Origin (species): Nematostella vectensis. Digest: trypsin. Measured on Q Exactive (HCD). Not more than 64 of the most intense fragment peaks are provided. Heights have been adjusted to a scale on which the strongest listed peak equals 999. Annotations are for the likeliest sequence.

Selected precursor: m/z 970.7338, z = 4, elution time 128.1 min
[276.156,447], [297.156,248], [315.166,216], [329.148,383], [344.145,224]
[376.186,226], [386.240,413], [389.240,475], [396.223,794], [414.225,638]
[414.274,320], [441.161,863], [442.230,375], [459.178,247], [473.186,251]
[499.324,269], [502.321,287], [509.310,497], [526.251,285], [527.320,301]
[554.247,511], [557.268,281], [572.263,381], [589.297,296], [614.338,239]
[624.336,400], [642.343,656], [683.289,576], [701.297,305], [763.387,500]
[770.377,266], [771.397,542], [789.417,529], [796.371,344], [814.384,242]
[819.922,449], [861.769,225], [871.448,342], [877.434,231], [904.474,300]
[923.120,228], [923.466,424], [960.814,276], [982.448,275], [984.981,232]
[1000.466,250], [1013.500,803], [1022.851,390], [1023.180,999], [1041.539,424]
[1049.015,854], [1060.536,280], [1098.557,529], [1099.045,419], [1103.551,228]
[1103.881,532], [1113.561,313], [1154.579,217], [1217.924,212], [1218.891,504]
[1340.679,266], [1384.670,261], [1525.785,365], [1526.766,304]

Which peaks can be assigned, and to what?
| m/z | ion |
|---|---|
| 276.156 | y2 |
| 389.240 | y3 |
| 502.321 | y4 |
| 904.474 | y7 |
| 1041.539 | y8 |
| 1340.679 | y11 |
| 1525.785 | y13 |
| 763.387 | y13 2+ |
| 819.922 | y14 2+ |
| 877.434 | y15 2+ |
| 984.981 | y17 2+ |
| 1013.500 | y18 2+ |
| 1049.015 | y19 2+ |
| 1098.557 | y20 2+ |
| 923.120 | y25 3+ |
| 960.814 | y26 3+ |
| 1022.851 | y27 3+ |
| 1060.536 | y28 3+ |
| 1103.551 | y29 3+ |
| 1217.924 | y32 3+ |
| 344.145 | b3 |
| 459.178 | b4 |
| 572.263 | b5 |
| 701.297 | b6 |
| 814.384 | b7 |
| 1000.466 | b8 |
| 1113.561 | b9 |
| 1384.670 | b25 2+ |
| 441.161 | b4-H2O |
| 554.247 | b5-H2O |
| 683.289 | b6-H2O |
| 796.371 | b7-H2O |
| 982.448 | b8-H2O |
| 770.377 | b13-NH3 2+ |
| 315.166 | internal-ADK |
| 473.186 | internal-DDLE |
| 1023.180 | y27 3+ isotope |
| 1103.881 | y29 3+ isotope |

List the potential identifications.
EVDDLELWIADKEQVAGSQDIGQDLAHC(+57.02)ELLIEK
Assignment confidence: near certain

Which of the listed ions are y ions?
y2, y3, y4, y7, y8, y11, y13, y14, y15, y17, y18, y19, y20, y25, y26, y27, y28, y29 and y32.